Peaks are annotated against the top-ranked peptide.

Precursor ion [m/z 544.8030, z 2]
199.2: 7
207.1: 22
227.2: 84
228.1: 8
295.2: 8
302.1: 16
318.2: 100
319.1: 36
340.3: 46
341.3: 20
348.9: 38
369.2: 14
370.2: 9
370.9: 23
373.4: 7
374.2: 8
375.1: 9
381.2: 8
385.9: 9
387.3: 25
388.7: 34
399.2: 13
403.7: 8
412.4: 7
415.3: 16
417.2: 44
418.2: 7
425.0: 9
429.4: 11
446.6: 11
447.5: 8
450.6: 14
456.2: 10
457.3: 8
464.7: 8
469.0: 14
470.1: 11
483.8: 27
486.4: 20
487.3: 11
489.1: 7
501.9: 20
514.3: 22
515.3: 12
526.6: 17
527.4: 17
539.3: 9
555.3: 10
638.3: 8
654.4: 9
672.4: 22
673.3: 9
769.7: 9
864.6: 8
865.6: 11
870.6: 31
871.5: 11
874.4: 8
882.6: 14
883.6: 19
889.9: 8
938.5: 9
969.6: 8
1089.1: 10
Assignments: 207.1 [y_2 +ST]; 417.2 [y_4 +PL]; 302.1 [b_3 +GPF]; 415.3 [b_4 +L]; 514.3 [b_5 +V]; 672.4 [b_7 +SA]; 882.6 [b_9 +PL]; 969.6 [b_10 +S]; 399.2 [y_4-H2O]; 654.4 [b_7-H2O]; 864.6 [b_9-H2O]; 387.3 [a_4]; 418.2 [y_4 iso1]; 673.3 [b_7 iso1]
First choice: GPFLVSAPLST (good, 90%)
Precursor error: +0.1 ppm | Explained intensity: 21% | Cleavages seen: 6 of 10 | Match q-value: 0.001 | Measured neutral mass: 1087.591 Da

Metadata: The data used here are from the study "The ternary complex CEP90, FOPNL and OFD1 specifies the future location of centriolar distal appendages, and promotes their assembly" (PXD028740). The origin of the sample is Homo sapiens. BioID proximity labelling with FOPNL as bait was used to find proteins near the centrosomal pool of FOPNL in human cells. Centrosome-nucleus complexes from Flp-In HEK293 cells expressing myc-BirA-FOPNL or myc-BirA alone were purified on streptavidin and analysed by label-free LC-MS/MS, with 2 and 3 replicates respectively. Experimental condition: strain: HEK293 Flp-In T-REx; material: centrosome-nucleus complexes; extract: streptavidin pull-down (BioID). Peptides were produced with trypsin as the protease. Setup: Orbitrap Fusion, CID. Low-resolution MS/MS; allow 0.5 m/z on fragment masses.